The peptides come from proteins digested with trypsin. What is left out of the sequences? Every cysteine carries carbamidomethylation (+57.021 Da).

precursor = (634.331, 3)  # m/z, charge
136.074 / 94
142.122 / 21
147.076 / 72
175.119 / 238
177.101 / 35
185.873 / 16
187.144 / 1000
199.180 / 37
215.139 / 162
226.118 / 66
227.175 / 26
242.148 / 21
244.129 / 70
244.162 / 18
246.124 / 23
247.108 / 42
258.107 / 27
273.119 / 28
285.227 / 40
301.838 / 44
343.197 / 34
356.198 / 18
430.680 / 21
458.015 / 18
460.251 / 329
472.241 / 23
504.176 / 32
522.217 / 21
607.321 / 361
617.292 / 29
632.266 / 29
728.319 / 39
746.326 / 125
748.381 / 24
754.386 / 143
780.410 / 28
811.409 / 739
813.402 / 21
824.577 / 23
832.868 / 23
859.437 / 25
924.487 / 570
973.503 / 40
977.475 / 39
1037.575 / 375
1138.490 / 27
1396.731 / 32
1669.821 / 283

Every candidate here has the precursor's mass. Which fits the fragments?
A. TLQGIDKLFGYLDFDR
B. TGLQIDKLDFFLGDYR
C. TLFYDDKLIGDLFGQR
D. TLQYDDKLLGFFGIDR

Candidate D. Matched b and y ion counts: 3 for A, 1 for B, 2 for C and 9 for D.

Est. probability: 99%
Assigned peaks: 136.07 = imm Y | 175.12 = y1 | 187.14 = a2 | 199.18 = LL-CO internal | 215.14 = b2 | 227.18 = LL internal | 242.15 = LQ internal | 244.13 = DK internal | 273.12 = y2-NH3 | 343.20 = b3 | 460.25 = y4 | 472.24 = DDKL internal | 522.22 = YDDK internal | 607.32 = y5 | 754.39 = y6 | 811.41 = y7 | 924.49 = y8 | 1037.58 = y9 | 1669.82 = y14-NH3